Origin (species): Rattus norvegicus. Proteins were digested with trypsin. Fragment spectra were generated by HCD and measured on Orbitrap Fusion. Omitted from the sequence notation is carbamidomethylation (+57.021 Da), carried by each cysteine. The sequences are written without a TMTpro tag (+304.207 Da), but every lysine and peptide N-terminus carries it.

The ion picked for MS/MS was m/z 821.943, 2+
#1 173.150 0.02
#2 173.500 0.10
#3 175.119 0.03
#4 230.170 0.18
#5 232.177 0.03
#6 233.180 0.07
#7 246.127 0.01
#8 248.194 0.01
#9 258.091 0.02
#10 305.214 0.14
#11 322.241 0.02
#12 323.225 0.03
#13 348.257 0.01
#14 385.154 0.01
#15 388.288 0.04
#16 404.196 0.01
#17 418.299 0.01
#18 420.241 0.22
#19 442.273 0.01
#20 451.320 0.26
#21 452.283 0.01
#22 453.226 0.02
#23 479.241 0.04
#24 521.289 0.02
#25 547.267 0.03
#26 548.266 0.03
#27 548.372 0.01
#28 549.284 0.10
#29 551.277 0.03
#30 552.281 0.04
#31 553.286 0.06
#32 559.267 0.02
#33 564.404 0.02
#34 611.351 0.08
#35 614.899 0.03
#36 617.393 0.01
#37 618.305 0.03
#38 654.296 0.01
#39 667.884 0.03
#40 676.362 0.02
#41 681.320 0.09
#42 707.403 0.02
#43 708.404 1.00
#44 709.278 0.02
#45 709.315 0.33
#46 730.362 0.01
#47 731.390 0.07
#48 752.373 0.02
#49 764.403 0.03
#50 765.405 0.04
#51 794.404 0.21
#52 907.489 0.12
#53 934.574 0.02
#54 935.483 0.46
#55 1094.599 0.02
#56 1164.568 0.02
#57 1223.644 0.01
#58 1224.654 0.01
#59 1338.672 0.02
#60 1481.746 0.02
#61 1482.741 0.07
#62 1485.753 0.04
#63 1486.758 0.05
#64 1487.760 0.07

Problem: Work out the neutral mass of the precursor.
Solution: Subtract 1.00728 from the m/z and multiply the result by 2: 1641.871 Da.

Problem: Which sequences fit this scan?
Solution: DECLLPCK - firm, 99%

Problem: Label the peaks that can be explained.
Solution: {"258.091": "int(PC)", "305.214": "cleaved tag", "420.241": "b1", "451.320": "y1", "521.289": "a2", "549.284": "b2", "611.351": "y2", "681.320": "a3", "708.404": "y3", "709.315": "b3", "907.489": "a5", "934.574": "y5", "935.483": "b5", "1094.599": "y6", "1223.644": "y7", "1224.654": "y7 M+1"}

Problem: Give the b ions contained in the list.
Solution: b1, b2, b3 and b5.

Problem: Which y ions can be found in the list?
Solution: y1, y2, y3, y5, y6 and y7.

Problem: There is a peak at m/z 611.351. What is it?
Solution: At m/z 611.351: y2, corresponding to the last 2 residues (CK), charge 1+.